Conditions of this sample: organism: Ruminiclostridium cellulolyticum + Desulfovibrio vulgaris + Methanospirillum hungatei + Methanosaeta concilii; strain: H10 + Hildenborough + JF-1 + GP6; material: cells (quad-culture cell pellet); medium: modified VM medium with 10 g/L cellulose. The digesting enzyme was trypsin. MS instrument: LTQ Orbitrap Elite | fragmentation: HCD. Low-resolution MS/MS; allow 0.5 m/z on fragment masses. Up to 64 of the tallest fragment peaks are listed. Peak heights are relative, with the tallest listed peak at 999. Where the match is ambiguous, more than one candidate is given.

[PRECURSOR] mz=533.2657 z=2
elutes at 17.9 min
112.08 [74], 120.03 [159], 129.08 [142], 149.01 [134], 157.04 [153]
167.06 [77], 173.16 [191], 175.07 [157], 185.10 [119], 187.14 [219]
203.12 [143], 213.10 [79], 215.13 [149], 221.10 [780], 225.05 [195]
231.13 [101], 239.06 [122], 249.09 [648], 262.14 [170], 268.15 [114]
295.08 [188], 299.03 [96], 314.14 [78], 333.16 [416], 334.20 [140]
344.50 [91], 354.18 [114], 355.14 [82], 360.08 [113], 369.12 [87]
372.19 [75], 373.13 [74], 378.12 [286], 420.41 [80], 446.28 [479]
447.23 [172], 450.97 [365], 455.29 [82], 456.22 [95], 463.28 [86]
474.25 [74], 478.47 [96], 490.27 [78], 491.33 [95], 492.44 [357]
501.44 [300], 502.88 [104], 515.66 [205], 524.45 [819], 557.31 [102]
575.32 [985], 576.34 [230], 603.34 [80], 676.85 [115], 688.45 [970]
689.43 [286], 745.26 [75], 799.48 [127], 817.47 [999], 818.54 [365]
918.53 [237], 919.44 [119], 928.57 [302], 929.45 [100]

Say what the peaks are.
120.03 → a1
157.04 → y1-H2O
175.07 → y1
221.10 → a2
231.13 → b2-H2O
249.09 → b2
262.14 → y2
333.16 → y3
360.08 → b3-H2O
378.12 → b3
446.28 → y4
447.23 → y4 13C
474.25 → b4-NH3
491.33 → b4
524.45 → precursor-H2O++
557.31 → y5-H2O
575.32 → y5
576.34 → y5 13C
688.45 → y6
689.43 → y6 13C
799.48 → y7-H2O
817.47 → y7
818.54 → y7 13C
918.53 → y8
919.44 → y8 13C

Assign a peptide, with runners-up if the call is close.
1. M(+15.99)TEIELASR (confident, 99%)